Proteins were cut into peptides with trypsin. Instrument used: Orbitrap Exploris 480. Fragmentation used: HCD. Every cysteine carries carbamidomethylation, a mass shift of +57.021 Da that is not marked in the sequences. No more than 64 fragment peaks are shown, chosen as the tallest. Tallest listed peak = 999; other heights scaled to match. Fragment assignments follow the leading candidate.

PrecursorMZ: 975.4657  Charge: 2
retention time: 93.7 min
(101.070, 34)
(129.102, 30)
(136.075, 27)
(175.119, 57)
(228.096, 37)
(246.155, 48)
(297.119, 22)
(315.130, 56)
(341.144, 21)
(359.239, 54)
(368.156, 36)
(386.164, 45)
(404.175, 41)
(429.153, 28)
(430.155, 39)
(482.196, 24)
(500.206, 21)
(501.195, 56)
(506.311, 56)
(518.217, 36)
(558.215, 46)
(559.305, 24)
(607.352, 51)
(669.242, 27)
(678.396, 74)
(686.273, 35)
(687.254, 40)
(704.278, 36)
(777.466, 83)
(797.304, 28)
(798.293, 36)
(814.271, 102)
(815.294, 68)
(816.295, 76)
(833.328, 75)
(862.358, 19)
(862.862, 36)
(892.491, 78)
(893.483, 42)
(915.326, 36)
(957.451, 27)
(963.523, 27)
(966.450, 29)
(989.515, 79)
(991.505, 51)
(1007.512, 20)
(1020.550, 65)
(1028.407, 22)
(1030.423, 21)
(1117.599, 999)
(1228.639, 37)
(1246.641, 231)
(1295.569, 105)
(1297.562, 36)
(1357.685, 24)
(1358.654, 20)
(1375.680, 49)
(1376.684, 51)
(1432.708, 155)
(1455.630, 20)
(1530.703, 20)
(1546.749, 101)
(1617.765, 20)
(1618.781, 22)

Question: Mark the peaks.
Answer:
m/z 1117.599: y11
m/z 1246.641: y12
m/z 1432.708: y14
m/z 1546.749: y15
m/z 777.466: y7
m/z 892.491: y8
m/z 816.295: b9-NH3
m/z 833.328: b9
m/z 678.396: y6
m/z 1020.550: y10
m/z 175.119: y1
m/z 315.130: b4-H2O
m/z 501.195: b6-NH3
m/z 506.311: y4
m/z 359.239: y3
m/z 1376.684: y13 M+1
m/z 607.352: y5
m/z 1375.680: y13
m/z 246.155: y2
m/z 558.215: b7-NH3
m/z 386.164: b5-H2O
m/z 404.175: b5
m/z 687.254: b8-NH3
m/z 430.155: internal NGEE
m/z 228.096: b3-H2O
m/z 1228.639: y12-H2O
m/z 518.217: b6
m/z 704.278: b8
m/z 686.273: b8-H2O
m/z 966.450: p-H2O++
m/z 963.523: y9
m/z 559.305: y11++
m/z 1357.685: y13-H2O
m/z 1618.781: y16 M+1
m/z 500.206: b6-H2O
m/z 341.144: internal PGAD
m/z 1617.765: y16
m/z 1358.654: y13-NH3

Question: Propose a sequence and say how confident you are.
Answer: ASSSANGEEPGADVATFLAR (prob. 99%)

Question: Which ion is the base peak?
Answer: Ion y11 is the peak at m/z 1117.599: the last 11 residues (PGADVATFLAR), charge 1+.

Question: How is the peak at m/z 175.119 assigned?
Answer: What appears at m/z 175.119 is y1, namely the last residue (R), charge 1+.

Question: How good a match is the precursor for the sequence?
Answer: The error is +2.2 ppm relative to the theoretical m/z of 975.4636.